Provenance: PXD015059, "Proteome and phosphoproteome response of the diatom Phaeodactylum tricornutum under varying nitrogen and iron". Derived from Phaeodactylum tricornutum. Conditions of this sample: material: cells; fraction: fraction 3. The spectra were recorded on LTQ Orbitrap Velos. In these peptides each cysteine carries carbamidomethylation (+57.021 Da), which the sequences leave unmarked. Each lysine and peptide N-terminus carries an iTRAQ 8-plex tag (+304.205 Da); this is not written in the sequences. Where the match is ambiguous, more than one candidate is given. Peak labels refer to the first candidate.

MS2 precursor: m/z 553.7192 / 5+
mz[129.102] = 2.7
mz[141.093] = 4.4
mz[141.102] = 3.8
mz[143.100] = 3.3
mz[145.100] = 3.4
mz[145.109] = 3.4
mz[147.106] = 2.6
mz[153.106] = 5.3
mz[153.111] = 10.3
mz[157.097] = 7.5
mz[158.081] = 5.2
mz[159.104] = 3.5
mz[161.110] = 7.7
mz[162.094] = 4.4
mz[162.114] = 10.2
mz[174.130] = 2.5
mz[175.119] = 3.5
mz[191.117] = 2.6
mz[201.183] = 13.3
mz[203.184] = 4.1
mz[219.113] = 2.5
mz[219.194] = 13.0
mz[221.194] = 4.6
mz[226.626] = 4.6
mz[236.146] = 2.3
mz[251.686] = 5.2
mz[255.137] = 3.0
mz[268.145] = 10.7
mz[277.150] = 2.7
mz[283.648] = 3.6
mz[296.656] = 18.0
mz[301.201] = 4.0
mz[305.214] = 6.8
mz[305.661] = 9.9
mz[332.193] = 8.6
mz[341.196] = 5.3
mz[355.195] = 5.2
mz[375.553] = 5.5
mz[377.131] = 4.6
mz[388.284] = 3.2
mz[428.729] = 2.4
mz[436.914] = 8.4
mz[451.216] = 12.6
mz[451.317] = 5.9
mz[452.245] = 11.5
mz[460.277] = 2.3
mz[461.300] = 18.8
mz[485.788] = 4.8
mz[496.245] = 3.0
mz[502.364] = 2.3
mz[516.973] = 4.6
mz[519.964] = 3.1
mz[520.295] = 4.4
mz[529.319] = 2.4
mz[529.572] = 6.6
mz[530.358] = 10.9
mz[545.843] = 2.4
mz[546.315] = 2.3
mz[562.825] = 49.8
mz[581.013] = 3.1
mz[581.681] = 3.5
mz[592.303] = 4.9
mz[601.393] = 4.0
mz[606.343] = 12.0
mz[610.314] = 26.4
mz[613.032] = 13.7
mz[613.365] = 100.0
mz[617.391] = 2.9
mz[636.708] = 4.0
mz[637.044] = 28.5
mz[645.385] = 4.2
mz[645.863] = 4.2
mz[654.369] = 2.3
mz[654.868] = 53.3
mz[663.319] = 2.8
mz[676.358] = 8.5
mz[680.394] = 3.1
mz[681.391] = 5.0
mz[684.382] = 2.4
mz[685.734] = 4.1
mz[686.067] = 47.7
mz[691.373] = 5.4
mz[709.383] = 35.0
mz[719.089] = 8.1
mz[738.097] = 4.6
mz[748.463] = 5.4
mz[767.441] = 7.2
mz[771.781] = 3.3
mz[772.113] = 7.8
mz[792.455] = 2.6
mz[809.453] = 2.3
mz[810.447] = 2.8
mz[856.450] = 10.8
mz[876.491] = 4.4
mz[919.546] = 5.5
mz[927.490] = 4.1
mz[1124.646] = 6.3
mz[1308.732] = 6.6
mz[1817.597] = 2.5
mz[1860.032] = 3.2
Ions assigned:
m/z 175.119: y1 +R
m/z 485.788: y5^2
m/z 1124.646: y7 +PG
m/z 562.825: y7^2
m/z 375.553: y7^3
m/z 606.343: y8^2 +S
m/z 1308.732: y9 +P
m/z 654.868: y9^2
m/z 436.914: y9^3
m/z 581.013: y10^3 +K
m/z 919.546: y11^2 +P
m/z 613.365: y11^3
m/z 637.044: y12^3 +A
m/z 686.067: y13^3 +F
m/z 719.089: y14^3 +V
m/z 738.097: y15^3 +G
m/z 771.781: y16^3 +T
m/z 452.245: b1 +M[Oxidation]
m/z 610.314: b3 +TG
m/z 709.383: b4 +V
m/z 856.450: b5 +F
m/z 927.490: b6 +A
m/z 645.863: y9-H2O^2
m/z 546.315: b3-CH4SO
m/z 592.303: b3-H2O
m/z 645.385: b4-CH4SO
m/z 691.373: b4-H2O
m/z 792.455: b5-CH4SO
m/z 681.391: a4
m/z 129.102: GV-CO internal
m/z 157.097: GV internal
m/z 191.117: FA-CO internal
m/z 219.113: FA internal
m/z 502.364: PK-CO internal
m/z 530.358: PK internal
m/z 601.393: APK internal
m/z 617.391: KPS internal
m/z 748.463: FAPK internal
m/z 305.214: tag ion
m/z 772.113: y16^3 iso1
Putative peptide: M[Oxidation]TGVFAPKPSPGPHKER (very strong, 99%)
Share of listed intensity explained: 61%
Bonds covered: 12 of 16
Order taken from the database: P11-G12, P13-E16